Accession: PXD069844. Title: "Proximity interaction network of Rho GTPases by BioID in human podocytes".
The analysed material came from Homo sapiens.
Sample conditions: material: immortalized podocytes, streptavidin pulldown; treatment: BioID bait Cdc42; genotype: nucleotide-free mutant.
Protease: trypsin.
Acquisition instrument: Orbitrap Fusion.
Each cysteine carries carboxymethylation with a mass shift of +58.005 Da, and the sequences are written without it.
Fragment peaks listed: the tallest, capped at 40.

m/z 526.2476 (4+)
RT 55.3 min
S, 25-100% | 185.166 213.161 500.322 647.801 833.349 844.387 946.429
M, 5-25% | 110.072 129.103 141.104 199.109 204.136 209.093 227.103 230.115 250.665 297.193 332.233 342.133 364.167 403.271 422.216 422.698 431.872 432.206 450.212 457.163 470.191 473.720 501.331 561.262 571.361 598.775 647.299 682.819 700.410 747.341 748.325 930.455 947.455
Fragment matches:
110.072	imm(H)
129.103	y1-H2O
204.136	y2
250.665	y5++
297.193	int. PAK
332.233	y3
342.133	int. PED
364.167	int. PEH
403.271	y4
457.163	int. PEDD
470.191	int. PEGGE
473.720	b9++
500.322	y5
571.361	y6
700.410	y7
930.455	y9
946.429	b9
Best candidate: LPEHPEGGEPEDDEAPAKGK
Posterior probability: 0.90
Alternative assignments: n/a
PTMs: none
Monoisotopic mass: 2100.9600 Da
Precursor mass error: +0.6 ppm
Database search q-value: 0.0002
Source protein: Cell growth-regulating nucleolar protein (LYAR, Q9NX58)
Location: 289-308
Taxon: Homo sapiens